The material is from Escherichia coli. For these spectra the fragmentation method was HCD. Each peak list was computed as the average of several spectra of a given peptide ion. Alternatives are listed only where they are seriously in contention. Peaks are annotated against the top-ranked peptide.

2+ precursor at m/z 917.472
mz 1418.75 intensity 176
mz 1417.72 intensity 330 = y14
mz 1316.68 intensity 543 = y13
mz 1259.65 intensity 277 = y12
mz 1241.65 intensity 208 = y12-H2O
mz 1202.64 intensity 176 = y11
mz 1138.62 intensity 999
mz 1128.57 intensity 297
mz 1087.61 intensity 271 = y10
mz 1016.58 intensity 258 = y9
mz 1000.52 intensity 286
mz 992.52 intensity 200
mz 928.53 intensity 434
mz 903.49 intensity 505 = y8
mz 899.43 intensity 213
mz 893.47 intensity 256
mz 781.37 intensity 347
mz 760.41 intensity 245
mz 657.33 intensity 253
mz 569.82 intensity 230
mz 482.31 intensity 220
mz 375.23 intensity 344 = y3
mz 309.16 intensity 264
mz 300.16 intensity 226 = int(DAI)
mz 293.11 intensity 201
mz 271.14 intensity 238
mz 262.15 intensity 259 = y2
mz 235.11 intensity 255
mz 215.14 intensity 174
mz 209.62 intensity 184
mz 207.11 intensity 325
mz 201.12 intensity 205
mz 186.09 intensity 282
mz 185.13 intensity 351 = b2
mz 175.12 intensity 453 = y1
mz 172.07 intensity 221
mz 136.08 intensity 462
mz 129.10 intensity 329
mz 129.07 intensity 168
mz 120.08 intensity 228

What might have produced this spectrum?
IAMTTGGDAINEATIISR
Conf.: 99%